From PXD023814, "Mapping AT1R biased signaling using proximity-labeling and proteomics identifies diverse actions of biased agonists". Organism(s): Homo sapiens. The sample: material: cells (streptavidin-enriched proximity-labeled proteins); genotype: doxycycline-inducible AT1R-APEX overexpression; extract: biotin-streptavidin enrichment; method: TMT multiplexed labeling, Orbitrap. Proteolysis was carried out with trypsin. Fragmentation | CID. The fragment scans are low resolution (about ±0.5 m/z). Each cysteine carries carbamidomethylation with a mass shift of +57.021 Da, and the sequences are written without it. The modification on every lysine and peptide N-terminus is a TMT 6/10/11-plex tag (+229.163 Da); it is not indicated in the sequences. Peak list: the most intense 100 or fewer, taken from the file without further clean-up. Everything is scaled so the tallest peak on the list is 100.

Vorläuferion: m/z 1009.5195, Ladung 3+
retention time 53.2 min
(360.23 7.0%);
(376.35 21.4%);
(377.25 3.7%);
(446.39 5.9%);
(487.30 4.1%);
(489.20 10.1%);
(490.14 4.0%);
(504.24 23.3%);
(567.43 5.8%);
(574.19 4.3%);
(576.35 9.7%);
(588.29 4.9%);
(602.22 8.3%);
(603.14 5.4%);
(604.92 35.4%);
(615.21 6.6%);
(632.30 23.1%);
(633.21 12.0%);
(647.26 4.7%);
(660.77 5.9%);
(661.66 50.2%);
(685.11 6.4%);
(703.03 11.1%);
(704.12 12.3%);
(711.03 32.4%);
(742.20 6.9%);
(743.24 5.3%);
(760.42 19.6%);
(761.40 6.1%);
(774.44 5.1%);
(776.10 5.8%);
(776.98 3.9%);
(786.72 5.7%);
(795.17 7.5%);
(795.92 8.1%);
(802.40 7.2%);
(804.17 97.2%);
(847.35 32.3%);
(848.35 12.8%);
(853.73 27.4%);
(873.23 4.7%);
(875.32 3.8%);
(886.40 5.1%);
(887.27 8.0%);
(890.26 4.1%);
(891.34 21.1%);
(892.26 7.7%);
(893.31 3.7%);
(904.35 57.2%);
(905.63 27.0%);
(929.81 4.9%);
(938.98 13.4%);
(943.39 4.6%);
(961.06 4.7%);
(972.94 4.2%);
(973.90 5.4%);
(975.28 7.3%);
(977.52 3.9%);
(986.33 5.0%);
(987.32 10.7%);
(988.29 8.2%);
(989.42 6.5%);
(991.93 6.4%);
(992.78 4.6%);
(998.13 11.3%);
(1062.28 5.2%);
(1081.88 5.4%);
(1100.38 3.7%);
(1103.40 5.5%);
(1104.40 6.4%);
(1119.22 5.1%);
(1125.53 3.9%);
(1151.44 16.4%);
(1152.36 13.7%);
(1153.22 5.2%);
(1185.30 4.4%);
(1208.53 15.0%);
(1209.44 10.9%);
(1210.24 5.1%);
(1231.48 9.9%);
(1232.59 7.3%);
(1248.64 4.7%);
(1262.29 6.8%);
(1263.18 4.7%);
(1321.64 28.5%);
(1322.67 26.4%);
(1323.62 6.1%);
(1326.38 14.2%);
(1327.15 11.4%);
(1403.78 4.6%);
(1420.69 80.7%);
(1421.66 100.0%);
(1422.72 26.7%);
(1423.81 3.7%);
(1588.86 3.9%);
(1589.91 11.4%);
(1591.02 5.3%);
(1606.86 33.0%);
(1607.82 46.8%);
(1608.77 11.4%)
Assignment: SESNEDLFGLVPFDEITGSQQQK [high, 99%]
Modifications: only the fixed ones; Theoretical neutral mass: 3025.5286 Da; Bond coverage: 12 of 22; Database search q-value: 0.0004; Protein: BMP-2-inducible protein kinase (BMP2K, Q9NSY1); Position in protein: 947-969; Protein's organism: Homo sapiens; Measured neutral mass: 3025.537 Da; Order not fixed by the main ion series: S1-N4, E5-D6, L7-F8, P12-T17
Fragment ions:
804.17: y12++
1420.69: b11
904.35: y6
604.92: b9++
1606.86: y12
711.03: b11++
847.35: y5
1321.64: b10
853.73: y13++
1322.67: b10 isotope
504.24: y2
632.30: y3
376.35: y1
891.34: b6
760.42: y4
1151.44: b8
1208.53: b9
1326.38: b22++
1152.36: b8 isotope
938.98: y15++
848.35: y5 isotope
633.21: y3 isotope
1209.44: b9 isotope
987.32: b7-NH3 or y7-H2O
576.35: b8++
892.26: b6 isotope
1262.29: b21++
761.40: y4 isotope
886.40: y6-H2O
986.33: b7-H2O
647.26: b4
487.30: y2-NH3
377.25: y1 isotope